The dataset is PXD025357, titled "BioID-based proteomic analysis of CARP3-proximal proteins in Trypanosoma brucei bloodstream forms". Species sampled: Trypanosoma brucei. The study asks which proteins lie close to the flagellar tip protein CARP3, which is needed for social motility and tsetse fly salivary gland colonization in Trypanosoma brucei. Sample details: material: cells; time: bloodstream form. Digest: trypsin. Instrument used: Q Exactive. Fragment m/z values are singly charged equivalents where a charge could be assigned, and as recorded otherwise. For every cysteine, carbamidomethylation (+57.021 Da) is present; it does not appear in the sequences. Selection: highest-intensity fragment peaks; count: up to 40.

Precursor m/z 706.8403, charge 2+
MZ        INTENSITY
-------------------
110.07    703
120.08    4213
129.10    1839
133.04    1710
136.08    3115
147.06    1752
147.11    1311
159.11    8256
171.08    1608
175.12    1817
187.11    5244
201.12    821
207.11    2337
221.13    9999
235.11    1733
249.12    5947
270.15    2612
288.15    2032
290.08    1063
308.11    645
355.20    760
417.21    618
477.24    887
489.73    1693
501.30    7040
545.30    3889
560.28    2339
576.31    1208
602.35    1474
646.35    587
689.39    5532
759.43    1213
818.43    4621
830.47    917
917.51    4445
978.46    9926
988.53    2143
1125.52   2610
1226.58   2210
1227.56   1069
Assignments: [(147.11, "y1 +K"), (501.30, "y5"), (602.35, "y6 +T"), (689.39, "y7 +S"), (818.43, "y8 +E"), (978.46, "y9 +C"), (489.73, "y9^2+"), (1125.52, "y10 +F"), (1226.58, "y11 +T"), (187.11, "b2 +SV"), (288.15, "b3 +T"), (129.10, "y1-H2O"), (270.15, "b3-H2O"), (417.21, "b4-H2O"), (159.11, "a2"), (201.12, "int VT"), (221.13, "int TF-CO"), (249.12, "int TF"), (290.08, "int CE"), (308.11, "int FC"), (355.20, "int PSGL"), (120.08, "imm(F)"), (133.04, "imm(C(cam))")]
Peptide: SVTFCESTPSGLK
How sure: confident, 99%
Could also be: none
Modified residues: only the fixed ones
Mass error: +0.5 ppm
Share of listed intensity explained: 72%
Bonds covered: 8 of 12
Source protein: STAS domain-containing protein (Tb05.30H13.230, Q57VD7)
Taxon: Trypanosoma brucei
Measured neutral mass: 1411.666 Da
Stretches of unproven order: S1-V2, P9-L12